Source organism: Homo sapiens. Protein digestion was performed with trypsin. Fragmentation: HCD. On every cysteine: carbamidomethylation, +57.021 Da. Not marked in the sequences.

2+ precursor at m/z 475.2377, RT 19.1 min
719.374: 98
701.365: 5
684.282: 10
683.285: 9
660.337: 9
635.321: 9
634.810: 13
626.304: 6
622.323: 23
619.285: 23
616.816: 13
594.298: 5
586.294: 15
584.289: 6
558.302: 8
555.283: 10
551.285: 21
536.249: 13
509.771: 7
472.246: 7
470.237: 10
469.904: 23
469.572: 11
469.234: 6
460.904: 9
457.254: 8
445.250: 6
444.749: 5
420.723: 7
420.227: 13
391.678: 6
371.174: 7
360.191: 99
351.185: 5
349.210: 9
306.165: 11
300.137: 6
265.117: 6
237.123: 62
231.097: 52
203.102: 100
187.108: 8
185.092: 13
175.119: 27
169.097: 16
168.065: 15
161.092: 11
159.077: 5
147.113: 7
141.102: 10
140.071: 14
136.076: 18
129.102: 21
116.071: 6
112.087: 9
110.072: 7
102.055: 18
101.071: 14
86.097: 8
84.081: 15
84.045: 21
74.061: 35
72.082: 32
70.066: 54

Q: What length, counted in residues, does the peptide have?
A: It has 9 residues.

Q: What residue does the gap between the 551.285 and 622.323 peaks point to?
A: Gap of 71.038 observed, consistent with residue mass 71.037 for alanine (A).

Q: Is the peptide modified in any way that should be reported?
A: Nope.

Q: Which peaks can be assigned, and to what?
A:
  147.113 y1 +K
  349.210 y3 +TT
  551.285 y5 +MA
  622.323 y6 +A
  719.374 y7 +P
  360.191 y7++
  231.097 b2 +TE
  129.102 y1-H2O
  701.365 y7-H2O
  351.185 y7-H2O++
  74.061 a1
  203.102 a2
  141.102 internal PA-CO
  169.097 internal PA
  300.137 internal PAM
  371.174 internal PAMA
  70.066 immonium P
  84.045 immonium E-H2O
  84.081 immonium K-NH3
  102.055 immonium E

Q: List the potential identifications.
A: TEPAMATTK (99%)

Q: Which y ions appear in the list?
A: y1, y3, y5, y6 and y7.